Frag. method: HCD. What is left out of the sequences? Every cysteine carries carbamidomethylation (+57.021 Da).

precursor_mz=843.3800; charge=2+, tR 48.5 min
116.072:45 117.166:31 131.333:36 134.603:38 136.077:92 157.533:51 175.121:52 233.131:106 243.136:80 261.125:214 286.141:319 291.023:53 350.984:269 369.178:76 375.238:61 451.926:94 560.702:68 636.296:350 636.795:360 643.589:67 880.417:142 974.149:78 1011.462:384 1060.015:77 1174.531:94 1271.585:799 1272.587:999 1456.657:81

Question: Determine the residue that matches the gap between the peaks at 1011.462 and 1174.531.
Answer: That is a gap of 163.069, so it matches tyrosine (Y) (residue mass 163.063).

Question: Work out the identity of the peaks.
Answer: 175.12 = y1 | 375.24 = y3 | 880.42 = y7 | 1011.46 = y8 | 1174.53 = y9 | 1271.59 = y10 | 636.30 = y10++ | 286.14 = b3 | 233.13 = int PY-CO | 243.14 = int LE | 261.13 = int PY | 136.08 = imm Y | 636.80 = y10++ M+1 | 1272.59 = y10 M+1

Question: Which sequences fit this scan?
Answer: GDLEPYMDENFISR
Confidence in the match: probable, 90%
Next best: none in contention

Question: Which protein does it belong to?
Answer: tRNA selenocysteine 1-associated protein 1 (TRNAU1AP, Q9NX07), residues 8 to 21.